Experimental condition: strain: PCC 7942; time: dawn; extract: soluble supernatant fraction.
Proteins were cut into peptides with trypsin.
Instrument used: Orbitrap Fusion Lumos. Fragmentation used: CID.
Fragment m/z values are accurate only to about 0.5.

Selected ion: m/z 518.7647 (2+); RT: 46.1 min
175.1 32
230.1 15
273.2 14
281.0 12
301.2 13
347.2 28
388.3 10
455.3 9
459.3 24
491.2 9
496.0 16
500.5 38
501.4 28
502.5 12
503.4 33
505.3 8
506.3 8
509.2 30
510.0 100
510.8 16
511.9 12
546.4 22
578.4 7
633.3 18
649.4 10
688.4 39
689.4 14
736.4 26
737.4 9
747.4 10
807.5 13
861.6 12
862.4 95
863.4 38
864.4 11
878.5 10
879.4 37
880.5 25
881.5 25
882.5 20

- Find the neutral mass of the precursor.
  Mass (neutral) 1035.515 Da, computed as (m/z − 1.00728) × 2.

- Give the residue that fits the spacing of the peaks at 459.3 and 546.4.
  The peaks are 87.1 apart, matching serine (S) with residue mass 87.0.

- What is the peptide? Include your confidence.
  1. [+229.1629]-ASASSNDR: almost certain

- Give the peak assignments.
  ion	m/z
y(1)	175.1
y(4)	491.2
y(5)	578.4
y(6)	649.4
y(7)	736.4
b(1)	301.2
b(2)	388.3
b(3)	459.3
b(4)	546.4
b(5)	633.3
b(6)	747.4
b(7)	862.4
y(2)-NH3 or a(1)	273.2
prec-H2O++	510.0
y(7) isotope	737.4
b(7) isotope	863.4

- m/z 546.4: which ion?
  The ion observed at m/z 546.4 is b(4). It represents the first 4 residues (ASAS), charge 1+.

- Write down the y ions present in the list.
  y1, y4, y5, y6 and y7.

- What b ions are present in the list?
  b1, b2, b3, b4, b5, b6 and b7.